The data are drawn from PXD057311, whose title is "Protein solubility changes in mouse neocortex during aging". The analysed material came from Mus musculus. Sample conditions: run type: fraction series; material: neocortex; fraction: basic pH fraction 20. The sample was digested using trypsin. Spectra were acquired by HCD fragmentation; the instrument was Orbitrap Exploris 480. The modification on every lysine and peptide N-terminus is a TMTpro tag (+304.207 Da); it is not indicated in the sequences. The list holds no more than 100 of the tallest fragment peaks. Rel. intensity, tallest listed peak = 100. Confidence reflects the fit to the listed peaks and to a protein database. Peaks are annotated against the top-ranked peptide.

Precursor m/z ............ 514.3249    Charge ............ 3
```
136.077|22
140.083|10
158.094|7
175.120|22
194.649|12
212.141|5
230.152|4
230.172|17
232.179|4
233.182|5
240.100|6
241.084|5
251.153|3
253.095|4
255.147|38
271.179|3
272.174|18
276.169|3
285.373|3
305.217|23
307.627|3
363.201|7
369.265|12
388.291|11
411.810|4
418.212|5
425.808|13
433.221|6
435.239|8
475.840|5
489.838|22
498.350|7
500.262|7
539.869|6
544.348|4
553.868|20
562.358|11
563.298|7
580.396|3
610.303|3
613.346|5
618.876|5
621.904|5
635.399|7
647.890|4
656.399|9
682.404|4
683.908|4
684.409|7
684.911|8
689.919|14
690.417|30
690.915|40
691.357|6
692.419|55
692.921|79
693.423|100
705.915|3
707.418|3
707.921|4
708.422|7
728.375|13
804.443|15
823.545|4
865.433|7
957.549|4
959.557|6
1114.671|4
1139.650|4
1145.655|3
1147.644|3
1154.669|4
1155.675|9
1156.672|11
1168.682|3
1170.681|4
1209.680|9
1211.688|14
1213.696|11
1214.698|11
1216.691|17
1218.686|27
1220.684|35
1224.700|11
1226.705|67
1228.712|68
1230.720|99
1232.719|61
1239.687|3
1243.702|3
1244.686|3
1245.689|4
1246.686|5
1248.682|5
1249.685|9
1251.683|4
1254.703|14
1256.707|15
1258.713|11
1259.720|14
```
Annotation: [(175.120, "y1"), (272.174, "y2"), (435.239, "y3"), (563.298, "y4"), (691.357, "y5"), (804.443, "y6"), (369.265, "b1 2+"), (425.808, "b2 2+"), (489.838, "b3 2+"), (553.868, "b4 2+"), (635.399, "b5 2+"), (158.094, "y1-NH3"), (255.147, "y2-NH3"), (418.212, "y3-NH3"), (136.077, "Y immonium"), (305.217, "intact tag")]
Top hit: KLQQYPR [very high]
Mods: only the fixed ones
Monoisotopic mass: 1539.9382 Da
Precursor error: +9.5 ppm
Share of listed intensity explained: 18%
Source protein: Dynamin-1 (Dnm1, P39053)
Position in protein: 445-451
Protein's organism: Mus musculus